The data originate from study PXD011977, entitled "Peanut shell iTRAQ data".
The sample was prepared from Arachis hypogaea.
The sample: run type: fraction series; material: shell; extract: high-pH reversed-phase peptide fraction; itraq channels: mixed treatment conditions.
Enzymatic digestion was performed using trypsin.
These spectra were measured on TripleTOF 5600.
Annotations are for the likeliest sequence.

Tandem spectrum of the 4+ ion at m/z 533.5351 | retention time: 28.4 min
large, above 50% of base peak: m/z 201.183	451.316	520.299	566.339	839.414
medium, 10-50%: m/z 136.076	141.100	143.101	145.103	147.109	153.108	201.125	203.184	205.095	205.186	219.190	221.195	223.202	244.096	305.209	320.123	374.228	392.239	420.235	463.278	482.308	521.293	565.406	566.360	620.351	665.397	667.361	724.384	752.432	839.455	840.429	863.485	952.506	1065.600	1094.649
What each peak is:
205.095	GF internal
305.209	tag ion
320.123	FGD internal
392.239	b(1)
451.316	y(1)
463.278	b(2)
520.299	b(3)
521.293	b(3) 13C
566.339	y(2)
665.397	y(3)
667.361	b(4)
724.384	b(5)
752.432	y(4)
839.414	b(6)
840.429	b(6) 13C
863.485	y(5)-NH3
952.506	b(7)
1065.600	b(8)
Putative IDs:
  [iTRAQ8plex]-SAGFGDILADQSVDK[iTRAQ8plex]	secure
Modified residues: an iTRAQ 8-plex tag on the N-terminus and an iTRAQ 8-plex tag on K15; Calculated monoisotopic mass: 2130.1418 Da; Error: -14.3 ppm; Intensity explained: 56%; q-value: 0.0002; Taxon: Arachis hypogaea; Neutral mass: 2130.111 Da